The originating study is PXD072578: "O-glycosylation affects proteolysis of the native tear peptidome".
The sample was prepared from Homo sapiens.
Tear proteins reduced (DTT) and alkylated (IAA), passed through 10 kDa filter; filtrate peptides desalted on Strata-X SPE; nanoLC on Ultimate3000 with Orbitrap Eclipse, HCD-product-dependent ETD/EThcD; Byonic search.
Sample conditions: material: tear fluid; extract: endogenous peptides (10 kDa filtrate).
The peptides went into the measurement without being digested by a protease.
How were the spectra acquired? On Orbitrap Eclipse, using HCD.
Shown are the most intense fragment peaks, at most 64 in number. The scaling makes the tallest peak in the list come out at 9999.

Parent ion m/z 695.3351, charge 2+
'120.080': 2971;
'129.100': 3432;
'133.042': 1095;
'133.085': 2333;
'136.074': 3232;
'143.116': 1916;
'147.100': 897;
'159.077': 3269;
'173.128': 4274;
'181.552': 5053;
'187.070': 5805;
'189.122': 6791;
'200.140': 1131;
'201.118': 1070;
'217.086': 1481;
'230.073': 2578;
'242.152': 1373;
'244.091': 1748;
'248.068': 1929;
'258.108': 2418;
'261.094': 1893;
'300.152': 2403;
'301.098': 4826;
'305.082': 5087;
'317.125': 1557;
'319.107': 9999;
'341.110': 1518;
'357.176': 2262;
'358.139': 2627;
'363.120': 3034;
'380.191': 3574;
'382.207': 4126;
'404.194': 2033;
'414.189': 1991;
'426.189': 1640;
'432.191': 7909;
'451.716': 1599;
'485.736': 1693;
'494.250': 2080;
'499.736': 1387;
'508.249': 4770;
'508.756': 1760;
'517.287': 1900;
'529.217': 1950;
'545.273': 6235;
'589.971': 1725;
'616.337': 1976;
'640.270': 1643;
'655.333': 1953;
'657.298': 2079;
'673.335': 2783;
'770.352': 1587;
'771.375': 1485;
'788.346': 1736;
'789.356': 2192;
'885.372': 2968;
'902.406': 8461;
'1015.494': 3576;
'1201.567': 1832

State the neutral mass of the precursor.
It is 1388.656 Da, since (m/z − 1.00728) × 2 gives that value.

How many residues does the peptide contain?
The peptide has 13 residues.

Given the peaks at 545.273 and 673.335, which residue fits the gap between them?
The step is 128.062; glutamine (Q) has residue mass 128.059 and matches it.

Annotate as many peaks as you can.
y2 +AV (189.122), b2 +C[+57.0215]S (248.068), b3 +A (319.107), b4 +L (432.191), b5 +L (545.273), b6 +Q (673.335), b7 +D (788.346), b8 +N (902.406), b9 +I (1015.494), b11 +AD (1201.567), y4-H2O (357.176), b3-H2O (301.098), b4-H2O (414.189), b6-H2O (655.333), b7-H2O (770.352), b8-NH3 (885.372), a1 (133.042), a4 (404.194), internal ADA (258.108), internal IAD (300.152)

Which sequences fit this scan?
1. C[+57.0215]SALLQDNIADAV, 99%

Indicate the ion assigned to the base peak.
Peak m/z 319.107 -> b3: the first 3 residues (CSA), charge 1+.

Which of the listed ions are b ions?
b2, b3, b4, b5, b6, b7, b8, b9 and b11.

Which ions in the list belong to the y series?
y2.